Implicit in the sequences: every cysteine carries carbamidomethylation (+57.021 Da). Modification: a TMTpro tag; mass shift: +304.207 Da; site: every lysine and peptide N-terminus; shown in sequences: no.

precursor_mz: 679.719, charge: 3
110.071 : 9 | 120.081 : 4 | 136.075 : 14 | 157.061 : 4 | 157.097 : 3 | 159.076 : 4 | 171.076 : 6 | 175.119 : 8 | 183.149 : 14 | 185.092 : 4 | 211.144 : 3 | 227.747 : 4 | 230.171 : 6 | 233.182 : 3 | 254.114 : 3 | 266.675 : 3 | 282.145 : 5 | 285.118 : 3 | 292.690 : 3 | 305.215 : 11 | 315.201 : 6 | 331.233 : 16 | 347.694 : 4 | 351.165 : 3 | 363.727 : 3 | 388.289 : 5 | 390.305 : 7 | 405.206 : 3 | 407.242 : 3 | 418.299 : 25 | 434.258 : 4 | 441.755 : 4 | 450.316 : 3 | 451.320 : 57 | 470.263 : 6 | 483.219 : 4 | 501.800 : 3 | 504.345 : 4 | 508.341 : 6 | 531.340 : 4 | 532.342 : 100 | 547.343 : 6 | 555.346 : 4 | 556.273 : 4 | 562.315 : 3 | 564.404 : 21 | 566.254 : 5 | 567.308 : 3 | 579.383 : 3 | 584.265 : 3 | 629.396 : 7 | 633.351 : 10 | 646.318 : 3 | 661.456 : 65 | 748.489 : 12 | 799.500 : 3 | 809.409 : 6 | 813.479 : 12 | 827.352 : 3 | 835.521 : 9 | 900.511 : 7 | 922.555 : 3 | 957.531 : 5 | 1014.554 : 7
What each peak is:
y1	451.320
y2	564.404
y3	661.456
y3 2+	331.233
y4	748.489
y5	835.521
y6	922.555
b1	418.299
b2	532.342
b3	629.396
b5	813.479
b6	900.511
b7	957.531
b8	1014.554
a1	390.305
a2	504.345
int(PS-CO)	157.097
int(GT)	159.076
int(PI-CO)	183.149
int(PS)	185.092
int(PI)	211.144
int(PPS)	282.145
int(PPSSGG)	483.219
cleaved tag	305.215
Candidates, best first:
* INPPSSGGTSSSPIK	0.99
Molecular formula: C76[13C]14H151N19[15N]4O29
Theoretical neutral mass: 2036.1399 Da
Matched intensity: 69%
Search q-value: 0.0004
Taxon: Homo sapiens
Neutral mass: 2036.135 Da

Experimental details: In terms of species, the sample is from Homo sapiens. Conditions of this sample: material: cells. Cleavage enzyme: trypsin. Fragment ions were generated by HCD.